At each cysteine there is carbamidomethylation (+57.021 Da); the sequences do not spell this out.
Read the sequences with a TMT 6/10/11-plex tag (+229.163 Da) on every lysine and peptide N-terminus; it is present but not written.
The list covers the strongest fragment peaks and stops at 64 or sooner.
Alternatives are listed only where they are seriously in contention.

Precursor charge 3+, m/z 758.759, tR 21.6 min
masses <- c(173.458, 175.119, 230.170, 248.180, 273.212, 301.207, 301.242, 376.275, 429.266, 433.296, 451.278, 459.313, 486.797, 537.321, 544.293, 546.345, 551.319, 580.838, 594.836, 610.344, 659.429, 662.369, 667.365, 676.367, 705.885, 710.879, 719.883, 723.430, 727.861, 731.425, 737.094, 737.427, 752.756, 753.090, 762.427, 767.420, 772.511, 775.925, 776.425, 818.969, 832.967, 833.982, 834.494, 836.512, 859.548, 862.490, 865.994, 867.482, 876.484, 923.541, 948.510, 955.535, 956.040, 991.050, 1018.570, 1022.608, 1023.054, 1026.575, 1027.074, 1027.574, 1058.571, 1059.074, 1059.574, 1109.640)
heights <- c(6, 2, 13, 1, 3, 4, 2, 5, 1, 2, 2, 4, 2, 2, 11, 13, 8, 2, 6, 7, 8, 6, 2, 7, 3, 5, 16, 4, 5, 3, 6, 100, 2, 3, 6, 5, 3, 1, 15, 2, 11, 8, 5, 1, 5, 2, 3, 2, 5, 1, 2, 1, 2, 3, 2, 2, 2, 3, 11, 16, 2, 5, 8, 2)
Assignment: AQDKAESYSLISM(ox)K, 0.99
Explained intensity: 70% | Protein match: A-kinase anchor protein 3 (AKAP3, O75969) | Residues whose order the peaks leave open: none
What each peak is: [(230.170, "intact tag"), (273.212, "a1"), (301.207, "b1"), (376.275, "y1"), (429.266, "b2"), (451.278, "b4++"), (459.313, "y2-CH4SO"), (486.797, "b5++"), (544.293, "b3"), (546.345, "y3-CH4SO"), (551.319, "b6++"), (594.836, "b7++"), (610.344, "y3"), (659.429, "y4-CH4SO"), (667.365, "b8-H2O++"), (676.367, "b8++"), (710.879, "b9-H2O++"), (719.883, "b9++"), (723.430, "y4"), (737.427, "p-CH4SO+++"), (752.756, "p-H2O+++"), (753.090, "p-NH3+++"), (767.420, "b10-H2O++"), (772.511, "y5-CH4SO"), (776.425, "b10++"), (832.967, "b11++"), (836.512, "y5"), (859.548, "y6-CH4SO"), (865.994, "y11++"), (867.482, "b12-H2O++"), (876.484, "b12++"), (923.541, "y6"), (1022.608, "y7-CH4SO"), (1109.640, "y8-CH4SO")]

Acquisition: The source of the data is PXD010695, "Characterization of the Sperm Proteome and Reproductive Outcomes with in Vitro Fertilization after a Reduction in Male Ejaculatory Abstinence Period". Organism of origin: Homo sapiens. Experimental condition: material: sperm from semen; clinical group: normal. Protease for the digest: trypsin. Spectra from Orbitrap Fusion, fragmentation method HCD.